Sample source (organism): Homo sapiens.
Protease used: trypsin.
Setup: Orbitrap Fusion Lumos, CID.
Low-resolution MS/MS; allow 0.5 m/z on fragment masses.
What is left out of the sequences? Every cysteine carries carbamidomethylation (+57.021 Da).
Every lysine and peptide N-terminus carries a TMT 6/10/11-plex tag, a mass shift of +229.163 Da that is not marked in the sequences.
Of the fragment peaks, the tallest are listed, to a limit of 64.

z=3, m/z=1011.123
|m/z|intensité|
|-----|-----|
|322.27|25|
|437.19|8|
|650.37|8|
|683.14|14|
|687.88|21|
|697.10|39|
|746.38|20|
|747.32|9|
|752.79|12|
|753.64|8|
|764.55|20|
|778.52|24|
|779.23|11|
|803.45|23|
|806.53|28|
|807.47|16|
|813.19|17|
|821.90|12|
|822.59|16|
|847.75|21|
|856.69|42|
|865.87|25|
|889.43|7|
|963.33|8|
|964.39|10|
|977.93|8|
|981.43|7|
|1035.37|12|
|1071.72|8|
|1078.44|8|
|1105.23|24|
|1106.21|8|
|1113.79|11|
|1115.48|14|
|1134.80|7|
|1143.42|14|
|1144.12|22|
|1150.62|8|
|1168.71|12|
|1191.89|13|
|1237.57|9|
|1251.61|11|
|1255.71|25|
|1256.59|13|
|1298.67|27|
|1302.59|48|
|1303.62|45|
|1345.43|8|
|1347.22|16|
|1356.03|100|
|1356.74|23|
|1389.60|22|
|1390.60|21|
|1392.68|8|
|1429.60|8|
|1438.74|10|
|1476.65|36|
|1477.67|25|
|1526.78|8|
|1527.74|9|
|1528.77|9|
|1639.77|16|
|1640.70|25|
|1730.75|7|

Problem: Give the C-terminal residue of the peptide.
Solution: Arginine, i.e. R.

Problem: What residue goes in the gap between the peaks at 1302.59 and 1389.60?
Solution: Difference 87.01, in line with serine (S) (residue mass 87.03).

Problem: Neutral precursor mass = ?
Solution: The calculation (m/z − 1.00728) × 3 returns 3030.347 Da.

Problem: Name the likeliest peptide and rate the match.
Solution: IFSGGDQSFSHYSSPQNCGPPDDFR (prob. 0.99)

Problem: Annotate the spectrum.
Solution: 322.27 is y2 | 437.19 is y3 | 697.10 is b11++ | 746.38 is y6 | 747.32 is y6 M+1 | 778.52 is b12++ or a6 | 803.45 is y7 | 806.53 is b6 | 807.47 is b6 M+1 | 821.90 is b13++ | 856.69 is b14-H2O++ | 963.33 is y8 | 977.93 is b16++ | 1035.37 is b17++ | 1113.79 is y19++ | 1115.48 is b18++ | 1134.80 is b19-H2O++ | 1143.42 is b19++ | 1150.62 is b9-H2O | 1168.71 is b9 | 1237.57 is b10-H2O | 1255.71 is b10 | 1256.59 is b10 M+1 | 1302.59 is y11 | 1303.62 is y11 M+1 | 1345.43 is y24++ | 1356.03 is b23++ | 1389.60 is y12 | 1390.60 is y12 M+1 | 1392.68 is b11 | 1429.60 is b24++ | 1476.65 is y13 | 1477.67 is y13 M+1 | 1639.77 is y14

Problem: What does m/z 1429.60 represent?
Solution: Ion: b24++. m/z: 1429.60. Corresponds to the first 24 residues (IFSGGDQSFSHYSSPQNCGPPDDF), charge 2+.

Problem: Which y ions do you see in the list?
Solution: y2, y3, y6, y7, y8, y11, y12, y13, y14, y19 and y24.